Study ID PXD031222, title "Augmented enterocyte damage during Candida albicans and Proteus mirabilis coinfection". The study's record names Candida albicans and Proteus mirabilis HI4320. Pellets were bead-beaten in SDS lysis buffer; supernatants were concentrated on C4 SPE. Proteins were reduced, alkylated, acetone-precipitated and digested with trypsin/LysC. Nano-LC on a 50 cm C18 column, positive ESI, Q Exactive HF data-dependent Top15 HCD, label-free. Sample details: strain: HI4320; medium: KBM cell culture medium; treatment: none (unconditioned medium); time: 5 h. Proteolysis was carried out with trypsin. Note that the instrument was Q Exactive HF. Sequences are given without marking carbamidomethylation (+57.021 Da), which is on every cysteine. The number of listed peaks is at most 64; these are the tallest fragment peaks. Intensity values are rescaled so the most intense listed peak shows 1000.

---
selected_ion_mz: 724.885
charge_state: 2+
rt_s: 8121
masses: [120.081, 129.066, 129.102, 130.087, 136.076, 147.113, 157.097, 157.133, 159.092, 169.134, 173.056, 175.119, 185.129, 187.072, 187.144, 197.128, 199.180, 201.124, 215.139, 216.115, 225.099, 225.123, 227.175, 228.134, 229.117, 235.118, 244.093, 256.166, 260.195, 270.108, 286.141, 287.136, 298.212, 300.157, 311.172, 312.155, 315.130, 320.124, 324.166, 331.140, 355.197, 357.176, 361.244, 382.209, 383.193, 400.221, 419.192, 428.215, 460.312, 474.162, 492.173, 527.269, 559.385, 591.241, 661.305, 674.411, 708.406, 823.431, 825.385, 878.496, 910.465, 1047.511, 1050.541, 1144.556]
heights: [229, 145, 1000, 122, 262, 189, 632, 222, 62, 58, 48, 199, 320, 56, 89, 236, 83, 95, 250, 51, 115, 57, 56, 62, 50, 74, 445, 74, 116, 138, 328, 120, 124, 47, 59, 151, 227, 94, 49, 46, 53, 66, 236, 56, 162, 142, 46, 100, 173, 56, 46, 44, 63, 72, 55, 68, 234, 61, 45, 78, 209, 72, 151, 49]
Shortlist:
- GVEIGDGFDVVTLK (secure, 99%)
Formula: C65H105N15O22; Monoisotopic mass: 1447.7559 Da; Matched intensity: 39%; Bonds covered: 10 of 13; Organism: Proteus mirabilis; Observed mass: 1447.755 Da
Marked peaks:
mz,ion
129.102,a2
157.097,b2
286.141,b3
361.244,y3
120.081,immonium F
147.113,y1
460.312,y4
1050.541,y10
130.087,y1-NH3
260.195,y2
320.124,DGF internal
878.496,y8
674.411,y6
559.385,y5
300.157,EIG internal
419.192,GFDV internal